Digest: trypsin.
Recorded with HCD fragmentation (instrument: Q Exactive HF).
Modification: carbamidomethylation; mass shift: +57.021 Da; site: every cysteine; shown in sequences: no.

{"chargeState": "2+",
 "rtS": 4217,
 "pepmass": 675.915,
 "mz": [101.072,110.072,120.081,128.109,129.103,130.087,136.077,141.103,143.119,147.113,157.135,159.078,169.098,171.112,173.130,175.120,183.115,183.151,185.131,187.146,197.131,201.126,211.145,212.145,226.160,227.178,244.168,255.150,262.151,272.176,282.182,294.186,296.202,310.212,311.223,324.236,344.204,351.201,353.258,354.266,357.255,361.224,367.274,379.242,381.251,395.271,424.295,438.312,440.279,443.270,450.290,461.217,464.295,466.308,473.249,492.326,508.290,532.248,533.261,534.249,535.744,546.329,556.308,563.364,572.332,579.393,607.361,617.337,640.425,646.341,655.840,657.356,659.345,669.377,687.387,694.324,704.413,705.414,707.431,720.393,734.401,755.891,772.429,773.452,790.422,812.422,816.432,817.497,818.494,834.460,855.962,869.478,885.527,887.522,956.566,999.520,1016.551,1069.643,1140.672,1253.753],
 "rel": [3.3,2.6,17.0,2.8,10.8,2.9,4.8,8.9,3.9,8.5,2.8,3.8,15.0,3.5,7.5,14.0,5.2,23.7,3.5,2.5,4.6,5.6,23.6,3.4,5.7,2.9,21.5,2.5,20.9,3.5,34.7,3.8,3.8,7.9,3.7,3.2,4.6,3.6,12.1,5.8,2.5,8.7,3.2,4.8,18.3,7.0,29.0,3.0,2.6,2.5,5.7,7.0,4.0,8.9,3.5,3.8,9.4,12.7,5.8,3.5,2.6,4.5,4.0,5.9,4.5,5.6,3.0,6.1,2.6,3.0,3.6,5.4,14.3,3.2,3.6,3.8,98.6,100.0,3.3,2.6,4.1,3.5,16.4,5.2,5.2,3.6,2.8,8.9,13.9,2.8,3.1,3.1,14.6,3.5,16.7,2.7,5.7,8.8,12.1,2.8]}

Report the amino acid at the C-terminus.
R, that is, arginine.

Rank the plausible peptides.
PLALALISVSNPR, very strong, 99%

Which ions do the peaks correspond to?
175.120 -> y1, 183.151 -> a2, 211.145 -> b2, 255.150 -> y2-NH3, 272.176 -> y2, 282.182 -> b3, 367.274 -> a4, 395.271 -> b4, 438.312 -> a5, 443.270 -> y8²⁺, 466.308 -> b5, 473.249 -> y4, 579.393 -> b6, 659.345 -> y6, 772.429 -> y7, 885.527 -> y8, 956.566 -> y9, 1069.643 -> y10, 1140.672 -> y11, 1253.753 -> y12

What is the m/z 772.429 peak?
Identity of m/z 772.429: y7 - the last 7 residues (ISVSNPR), charge 1+.

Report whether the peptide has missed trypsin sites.
Count: 0.